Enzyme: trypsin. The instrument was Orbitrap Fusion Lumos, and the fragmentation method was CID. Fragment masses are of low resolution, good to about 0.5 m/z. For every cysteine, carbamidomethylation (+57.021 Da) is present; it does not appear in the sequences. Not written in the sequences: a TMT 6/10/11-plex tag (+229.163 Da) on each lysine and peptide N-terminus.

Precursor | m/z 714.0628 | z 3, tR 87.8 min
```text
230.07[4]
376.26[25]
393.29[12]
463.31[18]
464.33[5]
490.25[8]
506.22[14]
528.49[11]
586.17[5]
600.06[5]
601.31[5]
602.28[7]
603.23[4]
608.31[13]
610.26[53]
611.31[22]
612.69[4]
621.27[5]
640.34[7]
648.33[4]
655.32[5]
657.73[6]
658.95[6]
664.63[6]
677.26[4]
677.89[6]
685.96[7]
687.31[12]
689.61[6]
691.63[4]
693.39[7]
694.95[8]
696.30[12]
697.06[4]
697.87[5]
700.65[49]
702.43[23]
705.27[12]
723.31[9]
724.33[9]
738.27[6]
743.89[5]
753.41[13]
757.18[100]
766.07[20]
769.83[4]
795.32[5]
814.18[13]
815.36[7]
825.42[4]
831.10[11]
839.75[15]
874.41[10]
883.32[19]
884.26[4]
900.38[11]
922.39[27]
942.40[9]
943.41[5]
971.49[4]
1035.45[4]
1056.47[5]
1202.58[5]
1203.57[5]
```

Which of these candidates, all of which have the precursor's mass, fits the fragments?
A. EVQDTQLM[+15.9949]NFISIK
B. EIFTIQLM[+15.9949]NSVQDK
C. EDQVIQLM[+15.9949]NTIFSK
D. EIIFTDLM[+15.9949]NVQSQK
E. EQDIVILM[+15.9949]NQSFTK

C, EDQVIQLM[+15.9949]NTIFSK.

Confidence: 99%
Ion assignments: 376.26 (y1), 463.31 (y2), 464.33 (y2 M+1), 528.49 (b7²⁺), 602.28 (b3), 610.26 (y3), 611.31 (y3 M+1), 658.95 (b9²⁺), 700.65 (b10-H2O²⁺), 705.27 (y4-H2O), 723.31 (y4), 757.18 (b11-H2O²⁺), 766.07 (b11²⁺), 769.83 (y11²⁺), 814.18 (b5), 815.36 (b5 M+1), 839.75 (b12²⁺), 942.40 (b6), 943.41 (b6 M+1), 1202.58 (b8)